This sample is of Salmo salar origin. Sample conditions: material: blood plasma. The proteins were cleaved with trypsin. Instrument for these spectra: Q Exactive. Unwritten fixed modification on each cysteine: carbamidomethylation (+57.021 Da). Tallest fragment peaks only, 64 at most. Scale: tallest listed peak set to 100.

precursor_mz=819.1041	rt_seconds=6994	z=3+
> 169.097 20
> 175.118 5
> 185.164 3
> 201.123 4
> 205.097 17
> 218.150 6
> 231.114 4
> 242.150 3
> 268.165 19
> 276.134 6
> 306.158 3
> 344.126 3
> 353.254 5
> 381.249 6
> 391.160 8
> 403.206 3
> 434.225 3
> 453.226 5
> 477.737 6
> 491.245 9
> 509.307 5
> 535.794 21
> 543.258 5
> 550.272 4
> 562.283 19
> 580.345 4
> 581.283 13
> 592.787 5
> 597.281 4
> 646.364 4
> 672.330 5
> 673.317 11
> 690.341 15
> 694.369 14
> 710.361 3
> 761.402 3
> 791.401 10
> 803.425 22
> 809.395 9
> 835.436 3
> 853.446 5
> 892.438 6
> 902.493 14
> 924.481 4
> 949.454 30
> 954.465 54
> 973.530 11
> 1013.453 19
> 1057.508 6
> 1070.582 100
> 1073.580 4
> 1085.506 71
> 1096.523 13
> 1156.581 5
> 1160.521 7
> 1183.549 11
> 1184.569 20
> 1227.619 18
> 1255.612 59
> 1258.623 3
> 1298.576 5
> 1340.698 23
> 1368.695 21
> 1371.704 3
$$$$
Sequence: QETPRPVYMVAIPAVIQAGSEAK (strong)
Modifications: none
Chemical formula: C109H179N29O33S
Monoisotopic mass: 2454.2941 Da
Bond coverage: 9 of 22
Precursor neutral mass: 2454.290 Da
Specificity: one end was not made by the enzyme
Stretches of unproven order: Q1-I12, S20-E21, A22-K23
Interpreted peaks: 218.150 is y2, 434.225 is y4, 491.245 is y5, 562.283 is y6, 690.341 is y7, 803.425 is y8, 902.493 is y9, 973.530 is y10, 1070.582 is y11, 535.794 is y11 2+, 201.123 is y2-NH3, 672.330 is y7-H2O, 673.317 is y7-NH3, 791.401 is b7-NH3, 954.465 is b8-NH3, 477.737 is b8-NH3 2+, 1085.506 is b9-NH3, 543.258 is b9-NH3 2+, 1184.569 is b10-NH3, 592.787 is b10-NH3 2+, 1255.612 is b11-NH3, 1368.695 is b12-NH3, 169.097 is int. PA, 231.114 is int. MV, 242.150 is int. IQ, 268.165 is int. PAV, 381.249 is int. VAIP, 509.307 is int. PAVIQ, 580.345 is int. PAVIQA